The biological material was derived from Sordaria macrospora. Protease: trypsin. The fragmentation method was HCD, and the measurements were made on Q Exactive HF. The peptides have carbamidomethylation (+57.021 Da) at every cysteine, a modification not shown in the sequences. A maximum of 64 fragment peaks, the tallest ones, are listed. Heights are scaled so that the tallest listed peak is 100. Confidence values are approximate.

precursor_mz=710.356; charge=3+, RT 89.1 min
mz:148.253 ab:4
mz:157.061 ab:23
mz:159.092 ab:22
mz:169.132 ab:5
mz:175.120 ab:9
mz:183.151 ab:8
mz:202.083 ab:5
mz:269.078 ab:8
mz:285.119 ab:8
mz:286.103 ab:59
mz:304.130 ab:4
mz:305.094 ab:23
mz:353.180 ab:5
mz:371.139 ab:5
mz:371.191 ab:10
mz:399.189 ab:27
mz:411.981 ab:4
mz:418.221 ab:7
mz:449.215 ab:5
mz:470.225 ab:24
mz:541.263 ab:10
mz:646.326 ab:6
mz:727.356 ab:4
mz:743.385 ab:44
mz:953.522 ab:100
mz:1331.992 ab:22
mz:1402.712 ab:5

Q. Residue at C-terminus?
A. Arginine, R.

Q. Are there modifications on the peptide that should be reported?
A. Yes. Present: formylation on the N-terminus.

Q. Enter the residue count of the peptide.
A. The peptide is 18 residues long.

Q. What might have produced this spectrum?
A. (fo)-QEIAAWSNTFPLPVEGWR
Conf.: probable, 90%
Runners-up: none close

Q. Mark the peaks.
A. 157.06 b1, 159.09 imm W, 175.12 y1, 202.08 int(SN), 269.08 b2-NH3, 286.10 b2, 371.19 a3, 399.19 b3, 418.22 y3, 470.23 b4, 541.26 b5, 646.33 y5, 743.39 y6, 953.52 y8, 1402.71 y12

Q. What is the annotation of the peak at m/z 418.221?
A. m/z: 418.221 | Ion: y3 | Description: the last 3 residues (GWR), charge 1+